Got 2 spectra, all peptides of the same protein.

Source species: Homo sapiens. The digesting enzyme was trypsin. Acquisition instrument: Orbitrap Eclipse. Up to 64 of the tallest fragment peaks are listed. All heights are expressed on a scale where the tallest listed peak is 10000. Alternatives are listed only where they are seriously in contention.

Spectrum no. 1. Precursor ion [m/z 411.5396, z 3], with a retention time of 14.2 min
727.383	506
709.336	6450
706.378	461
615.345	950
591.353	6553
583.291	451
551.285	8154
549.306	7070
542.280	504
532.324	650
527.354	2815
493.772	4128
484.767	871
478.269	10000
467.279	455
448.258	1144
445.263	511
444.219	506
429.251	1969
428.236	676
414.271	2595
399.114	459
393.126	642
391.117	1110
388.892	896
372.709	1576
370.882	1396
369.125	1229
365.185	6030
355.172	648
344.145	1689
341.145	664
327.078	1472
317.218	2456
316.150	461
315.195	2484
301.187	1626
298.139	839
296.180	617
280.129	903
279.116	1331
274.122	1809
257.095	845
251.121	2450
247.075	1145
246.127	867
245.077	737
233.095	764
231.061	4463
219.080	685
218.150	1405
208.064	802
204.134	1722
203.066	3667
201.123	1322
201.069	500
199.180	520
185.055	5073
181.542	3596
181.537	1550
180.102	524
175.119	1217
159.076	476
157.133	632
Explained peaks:
175.119: y1
445.263: y4
315.195: y6^2
372.709: y7^2
429.251: y8^2
493.772: y9^2
551.285: y10^2
247.075: b2
428.236: y4-17
727.383: y7-17
484.767: y9-18^2
542.280: y10-18^2
219.080: a2
Peptide: MDEIDAIGGRR
Confidence: 0.99

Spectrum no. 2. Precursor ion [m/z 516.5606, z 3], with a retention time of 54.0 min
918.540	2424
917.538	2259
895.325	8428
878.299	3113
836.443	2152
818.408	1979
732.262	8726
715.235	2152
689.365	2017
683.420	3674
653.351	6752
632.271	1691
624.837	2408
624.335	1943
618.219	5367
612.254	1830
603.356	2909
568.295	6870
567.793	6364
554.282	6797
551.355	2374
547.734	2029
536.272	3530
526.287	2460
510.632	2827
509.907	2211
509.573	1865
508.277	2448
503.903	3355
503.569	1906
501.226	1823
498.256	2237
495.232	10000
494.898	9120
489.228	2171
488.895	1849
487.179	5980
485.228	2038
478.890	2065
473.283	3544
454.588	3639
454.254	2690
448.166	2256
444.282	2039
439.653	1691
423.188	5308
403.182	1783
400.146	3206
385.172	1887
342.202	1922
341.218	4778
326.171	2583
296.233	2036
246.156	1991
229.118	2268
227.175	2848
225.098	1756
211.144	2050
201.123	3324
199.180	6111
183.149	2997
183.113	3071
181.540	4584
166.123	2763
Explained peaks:
400.146: y3
487.179: y4
618.219: y5
732.262: y6
895.325: y7
448.166: y7^2
229.118: b2
554.282: b5
653.351: b6
715.235: y6-17
878.299: y7-17
439.653: y7-17^2
423.188: b4-18
536.272: b5-18
201.123: a2
526.287: a5
326.171: internal DPL
Peptide: EVDPLVYNMSHED
Confidence: 0.99

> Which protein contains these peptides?
26S proteasome regulatory subunit 10B (PSMC6, P62333).

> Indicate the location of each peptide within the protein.
EVDPLVYNMSHED (114-126), MDEIDAIGGRR (232-242).

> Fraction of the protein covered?
The coverage comes to 24 of 389 residues, or 6%.